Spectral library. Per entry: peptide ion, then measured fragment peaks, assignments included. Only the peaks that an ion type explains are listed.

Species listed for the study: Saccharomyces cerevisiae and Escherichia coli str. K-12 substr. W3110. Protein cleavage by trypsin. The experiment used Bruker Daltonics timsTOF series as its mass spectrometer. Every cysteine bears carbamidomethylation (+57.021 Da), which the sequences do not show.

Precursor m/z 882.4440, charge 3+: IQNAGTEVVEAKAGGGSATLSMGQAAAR
- 427.2283 / 5 <b4>
- 484.2516 / 2 <b5>
- 573.3127 / 3 <y6>
- 791.3820 / 8 <y8>
- 802.9016 / 2 <y18++>
- 813.4119 / 3 <b8>
- 904.4669 / 3 <y9>
- 908.4655 / 2 <y20-NH3++>
- 916.9631 / 5 <y20++>
- 927.9858 / 3 <b20++>
- 962.4958 / 2 <b21-H2O++>
- 1005.5222 / 2 <y10>
- 1112.5726 / 2 <b11>
- 1405.6892 / 3 <y16>
- 1640.8186 / 5 <b18>
- 1733.8577 / 9 <y19>
- 1931.9899 / 10 <y21>
- 2061.0332 / 9 <y22>
- 2219.1013 / 39 <y24>
- 2290.1208 / 12 <y25>
- 2386.1943 / 5 <y26-H2O>
- 2404.1838 / 55 <y26>
- 2532.2354 / 8 <y27>
- 2645.3149 / 100 <parent>
Confidence: near certain

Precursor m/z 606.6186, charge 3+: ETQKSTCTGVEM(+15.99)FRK
- 341.1430 / 16 <b3-H2O>
- 441.7270 / 19 <y7++>
- 533.3191 / 13 <y4-CH4SO>
- 572.2729 / 10 <y9++>
- 597.3131 / 27 <y4>
- 657.3230 / 13 <b6-H2O>
- 662.3624 / 62 <y5-CH4SO>
- 675.3342 / 10 <b6>
- 726.3571 / 100 <y5>
- 730.3497 / 11 <y12++>
- 825.4210 / 12 <y6>
- 882.4485 / 57 <y7>
- 975.4100 / 19 <b9-H2O>
- 983.4875 / 13 <y8>
- 1587.7531 / 18 <y13>
Confidence: near certain